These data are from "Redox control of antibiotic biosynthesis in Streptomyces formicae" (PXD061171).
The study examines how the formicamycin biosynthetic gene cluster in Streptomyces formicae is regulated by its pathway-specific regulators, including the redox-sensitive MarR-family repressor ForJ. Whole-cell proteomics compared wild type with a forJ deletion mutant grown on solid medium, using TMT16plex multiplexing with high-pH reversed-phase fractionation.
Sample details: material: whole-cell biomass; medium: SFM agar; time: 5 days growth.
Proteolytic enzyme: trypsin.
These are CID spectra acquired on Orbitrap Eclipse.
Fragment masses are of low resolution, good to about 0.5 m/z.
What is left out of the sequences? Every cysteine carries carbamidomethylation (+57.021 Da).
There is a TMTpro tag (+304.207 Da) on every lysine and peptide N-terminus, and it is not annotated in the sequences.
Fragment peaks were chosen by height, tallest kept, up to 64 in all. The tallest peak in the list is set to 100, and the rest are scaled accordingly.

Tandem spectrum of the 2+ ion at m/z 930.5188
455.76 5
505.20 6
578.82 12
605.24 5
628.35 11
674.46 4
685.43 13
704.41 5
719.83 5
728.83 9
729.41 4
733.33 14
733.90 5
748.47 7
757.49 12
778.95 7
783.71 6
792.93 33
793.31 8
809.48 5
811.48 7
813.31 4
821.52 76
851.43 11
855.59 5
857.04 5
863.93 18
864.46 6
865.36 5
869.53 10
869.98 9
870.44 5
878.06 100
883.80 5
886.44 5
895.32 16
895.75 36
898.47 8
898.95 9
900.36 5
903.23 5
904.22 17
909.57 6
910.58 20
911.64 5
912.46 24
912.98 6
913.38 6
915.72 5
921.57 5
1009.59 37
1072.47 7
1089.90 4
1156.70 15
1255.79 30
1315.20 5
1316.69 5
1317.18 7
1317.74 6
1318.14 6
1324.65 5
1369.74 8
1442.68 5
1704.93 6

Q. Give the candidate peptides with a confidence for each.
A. LAQGHVVFVNSGAGLS (firm)

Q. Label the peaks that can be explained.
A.
- 578.82: b8²⁺
- 605.24: y7
- 628.35: b9²⁺
- 674.46: b4
- 685.43: b10²⁺
- 704.41: y8
- 728.83: b11²⁺
- 757.49: b12²⁺
- 792.93: b13²⁺
- 811.48: b5
- 821.52: b14²⁺
- 851.43: y9
- 878.06: b15²⁺
- 910.58: b6
- 911.64: b6 13C
- 921.57: precursor-H2O²⁺
- 1009.59: b7
- 1156.70: b8
- 1255.79: b9
- 1369.74: b10
- 1442.68: y15

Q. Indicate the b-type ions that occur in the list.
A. b4, b5, b6, b7, b8, b9, b10, b11, b12, b13, b14 and b15.

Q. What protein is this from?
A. L-fuco-beta-pyranose dehydrogenase (KY5_5650, A0A291QGI6), residues 121 to 136.

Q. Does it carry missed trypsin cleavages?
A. No missed sites.

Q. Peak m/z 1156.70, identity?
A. Peak m/z 1156.70 -> b8: the first 8 residues (LAQGHVVF), charge 1+.